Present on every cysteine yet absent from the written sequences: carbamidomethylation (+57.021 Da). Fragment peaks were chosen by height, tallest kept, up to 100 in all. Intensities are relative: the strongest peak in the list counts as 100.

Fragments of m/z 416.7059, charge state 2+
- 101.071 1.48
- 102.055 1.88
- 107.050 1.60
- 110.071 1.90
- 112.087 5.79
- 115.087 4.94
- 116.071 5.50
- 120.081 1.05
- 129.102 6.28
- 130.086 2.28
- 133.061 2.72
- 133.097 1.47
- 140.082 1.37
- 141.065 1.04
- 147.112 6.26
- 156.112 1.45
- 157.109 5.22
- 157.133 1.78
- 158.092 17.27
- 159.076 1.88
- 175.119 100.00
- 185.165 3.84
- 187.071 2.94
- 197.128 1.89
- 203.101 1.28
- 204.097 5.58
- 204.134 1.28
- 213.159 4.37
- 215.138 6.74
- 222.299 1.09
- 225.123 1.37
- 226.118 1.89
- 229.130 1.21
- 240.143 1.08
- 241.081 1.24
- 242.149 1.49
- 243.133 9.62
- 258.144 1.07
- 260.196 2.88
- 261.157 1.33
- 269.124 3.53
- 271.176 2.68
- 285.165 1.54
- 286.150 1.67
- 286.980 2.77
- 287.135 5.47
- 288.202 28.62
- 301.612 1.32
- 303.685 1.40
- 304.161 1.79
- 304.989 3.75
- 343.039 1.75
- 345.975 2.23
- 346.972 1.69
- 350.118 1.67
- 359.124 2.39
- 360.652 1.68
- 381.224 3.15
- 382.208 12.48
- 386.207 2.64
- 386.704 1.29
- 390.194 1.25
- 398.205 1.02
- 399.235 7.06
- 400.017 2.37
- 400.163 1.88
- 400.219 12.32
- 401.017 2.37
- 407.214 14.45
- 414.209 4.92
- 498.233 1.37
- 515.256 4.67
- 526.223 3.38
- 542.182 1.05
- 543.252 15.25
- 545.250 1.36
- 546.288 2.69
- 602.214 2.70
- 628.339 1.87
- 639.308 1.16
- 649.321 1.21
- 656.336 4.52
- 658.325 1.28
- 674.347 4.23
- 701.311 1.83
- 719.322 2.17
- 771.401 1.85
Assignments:
mz,ion
147.112,y1+ +K
390.194,y3+ +NE
719.322,y6+ +EAE
243.133,b2+ +IE
129.102,y1-H2O+
130.086,y1-NH3+
258.144,y2-H2O+
287.135,y5-NH3++
701.311,y6-H2O+
225.123,b2-H2O+
215.138,a2+
102.055,immonium E
Top hit: IEAENEK (prob. 0.40) or LEAENEK (prob. 0.40)
Mass alone cannot separate the I and L versions.

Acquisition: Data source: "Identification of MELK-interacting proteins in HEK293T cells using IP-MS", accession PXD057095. This one is from Homo sapiens. Sample conditions: strain: HEK293T; material: cell lysate; extract: anti-FLAG immunoprecipitate, 3×FLAG peptide eluate; time: 48 h after transfection. For digestion, trypsin was used. Acquisition: HCD on Q Exactive HF.